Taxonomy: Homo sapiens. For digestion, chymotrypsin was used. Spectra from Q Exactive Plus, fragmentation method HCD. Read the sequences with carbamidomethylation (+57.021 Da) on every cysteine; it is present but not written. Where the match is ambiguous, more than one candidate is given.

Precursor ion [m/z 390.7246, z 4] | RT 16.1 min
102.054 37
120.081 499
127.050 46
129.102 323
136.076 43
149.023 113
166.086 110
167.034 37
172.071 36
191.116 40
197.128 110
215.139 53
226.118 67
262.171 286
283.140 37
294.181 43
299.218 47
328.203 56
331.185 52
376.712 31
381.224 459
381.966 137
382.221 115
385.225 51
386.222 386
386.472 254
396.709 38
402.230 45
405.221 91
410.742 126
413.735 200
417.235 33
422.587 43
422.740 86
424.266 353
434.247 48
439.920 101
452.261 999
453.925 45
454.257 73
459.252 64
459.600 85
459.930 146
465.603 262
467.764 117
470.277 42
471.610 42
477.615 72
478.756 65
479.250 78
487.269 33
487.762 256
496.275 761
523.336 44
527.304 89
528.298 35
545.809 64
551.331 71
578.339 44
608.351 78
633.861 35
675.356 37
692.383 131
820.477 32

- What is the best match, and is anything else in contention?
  {"EIRAVGNKNRQKF": 0.99}

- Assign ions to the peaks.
  102.05  a1
120.08  imm. F
166.09  y1
172.07  internal GN
191.12  b3-H2O++
215.14  a2
294.18  y2
331.19  y8+++
381.22  b3-H2O
386.22  p-H2O++++
386.47  p-H2O++++ iso1
402.23  y6-NH3++
410.74  y6++
439.92  y11+++
452.26  b4-H2O
459.25  y7-NH3++
465.60  b12+++
467.76  y7++
477.62  y12+++
487.76  y8-NH3++
496.28  y8++
527.30  internal KNRQ
545.81  y9++
551.33  b5-H2O
578.34  y4
608.35  b6-H2O
675.36  y5-NH3
692.38  y5
820.48  y6

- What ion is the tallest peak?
  At m/z 452.261 the ion is b4-H2O, which denotes the first 4 residues (EIRA), charge 1+ after loss of water.